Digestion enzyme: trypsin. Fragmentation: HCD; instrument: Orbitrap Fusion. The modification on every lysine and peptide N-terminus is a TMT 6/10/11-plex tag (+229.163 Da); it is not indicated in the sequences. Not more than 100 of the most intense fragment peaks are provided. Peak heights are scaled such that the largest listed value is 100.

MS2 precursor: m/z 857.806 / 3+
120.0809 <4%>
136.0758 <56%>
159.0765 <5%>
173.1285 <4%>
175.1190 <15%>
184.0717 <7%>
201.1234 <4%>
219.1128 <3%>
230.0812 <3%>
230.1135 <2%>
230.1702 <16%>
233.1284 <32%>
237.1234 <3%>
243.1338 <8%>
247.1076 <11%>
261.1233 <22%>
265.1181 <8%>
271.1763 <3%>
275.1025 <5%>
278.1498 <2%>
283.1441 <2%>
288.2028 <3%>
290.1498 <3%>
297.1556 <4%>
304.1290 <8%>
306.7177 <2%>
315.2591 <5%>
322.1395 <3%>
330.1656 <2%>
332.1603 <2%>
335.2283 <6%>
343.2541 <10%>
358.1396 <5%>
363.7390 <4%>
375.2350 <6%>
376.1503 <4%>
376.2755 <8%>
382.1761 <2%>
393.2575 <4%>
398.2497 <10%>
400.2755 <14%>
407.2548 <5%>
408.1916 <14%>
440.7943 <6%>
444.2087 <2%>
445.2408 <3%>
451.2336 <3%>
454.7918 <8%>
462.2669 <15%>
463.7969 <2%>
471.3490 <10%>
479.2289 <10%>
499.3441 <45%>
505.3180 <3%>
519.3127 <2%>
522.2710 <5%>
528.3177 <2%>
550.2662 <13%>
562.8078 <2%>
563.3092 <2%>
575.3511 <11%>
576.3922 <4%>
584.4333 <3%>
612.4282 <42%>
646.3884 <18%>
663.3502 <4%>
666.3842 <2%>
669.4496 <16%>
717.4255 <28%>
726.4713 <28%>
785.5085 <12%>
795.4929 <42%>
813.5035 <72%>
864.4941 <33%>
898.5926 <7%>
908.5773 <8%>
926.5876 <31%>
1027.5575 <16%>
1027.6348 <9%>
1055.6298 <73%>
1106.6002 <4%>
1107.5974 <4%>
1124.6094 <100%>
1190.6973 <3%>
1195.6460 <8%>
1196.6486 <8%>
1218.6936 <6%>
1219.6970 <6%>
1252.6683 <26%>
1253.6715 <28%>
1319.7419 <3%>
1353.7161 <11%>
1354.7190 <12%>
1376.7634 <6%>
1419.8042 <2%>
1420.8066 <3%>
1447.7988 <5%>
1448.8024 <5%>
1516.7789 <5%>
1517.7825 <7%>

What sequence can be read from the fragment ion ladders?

In neutral form, the 3+ precursor at m/z 857.806 has a mass of 2570.396 Da.

For the y series, read from the C-terminus and start from water plus a proton (19.018):
y1 175.1190: +156.1012 = R
y2 288.2028: +113.0838 = L/I
y3 375.2350: +87.0322 = S
y4 462.2669: +87.0319 = S
y5 575.3511: +113.0842 = L/I
y6 646.3884: +71.0373 = A
y7 717.4255: +71.0371 = A
y8 864.4941: +147.0686 = F
y9 1027.5575: +163.0634 = Y
y10 1124.6094: +97.0519 = P
y11 1195.6460: +71.0366 = A
y12 1252.6683: +57.0223 = G
y13 1353.7161: +101.0478 = T
y14 1516.7789: +163.0628 = Y
Intact peptide (MH+) less the final y ion: 1054.62 = a gap (residues unknown)

b series, reading in from the N-terminus, initial value a proton (1.007):
b1 343.2541: +342.2468 = L/I with the terminal +229.16
b2 400.2755: +57.0214 = G
b3 499.3441: +99.0686 = V
b4 612.4282: +113.0841 = L/I
b5 669.4496: +57.0214 = G
b6 726.4713: +57.0217 = G
b7 813.5035: +87.0322 = S
b8 926.5876: +113.0841 = L/I
b9 1055.6298: +129.0422 = E
b10 1218.6936: +163.0638 = Y
b11 1319.7419: +101.0483 = T
b12 1376.7634: +57.0215 = G
b13 1447.7988: +71.0354 = A

So the match is IGVIGGSLEYTGAPYFAAISSIR, and its mass works out to 2570.395 Da. The masses do not tell L from I, so that choice is not read from the ladders.

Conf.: 99%
Peak annotations:
  120.0809 Imm-F
  136.0758 Imm-Y
  159.0765 internal TG
  173.1285 internal SL-CO
  175.1190 y1
  201.1234 internal SL
  219.1128 internal FA
  230.1135 internal TGA
  230.1702 cleaved tag
  233.1284 internal PY-CO
  237.1234 internal YT-CO
  243.1338 internal LE
  247.1076 internal YT-H2O
  261.1233 internal PY
  265.1181 internal YT
  271.1763 y2-NH3
  288.2028 y2
  290.1498 internal FAA
  304.1290 internal YTG-H2O
  315.2591 a1
  322.1395 internal YTG
  330.1656 internal SLE
  332.1603 internal APY
  343.2541 b1
  375.2350 y3
  382.1761 internal YFA
  400.2755 b2
  408.1916 internal PYF
  445.2408 y4-NH3
  462.2669 y4
  471.3490 a3
  479.2289 internal APYF
  499.3441 b3
  550.2662 internal PYFAA
  562.8078 y10++
  563.3092 y10++ isotope
  575.3511 y5
  584.4333 a4
  612.4282 b4
  646.3884 y6
  663.3502 internal PYFAAI
  669.4496 b5
  717.4255 y7
  726.4713 b6
  785.5085 a7
  795.4929 b7-H2O
  813.5035 b7
  864.4941 y8
  898.5926 a8
  908.5773 b8-H2O
  926.5876 b8
  1027.5575 y9
  1027.6348 a9
  1055.6298 b9
  1106.6002 y10-H2O
  1107.5974 y10-H2O isotope
  1124.6094 y10
  1190.6973 a10
  1195.6460 y11
  1196.6486 y11 isotope
  1218.6936 b10
  1219.6970 b10 isotope
  1252.6683 y12
  1253.6715 y12 isotope
  1319.7419 b11
  1353.7161 y13
  1354.7190 y13 isotope
  1376.7634 b12
  1419.8042 a13
  1420.8066 a13 isotope
  1447.7988 b13
  1448.8024 b13 isotope
  1516.7789 y14
  1517.7825 y14 isotope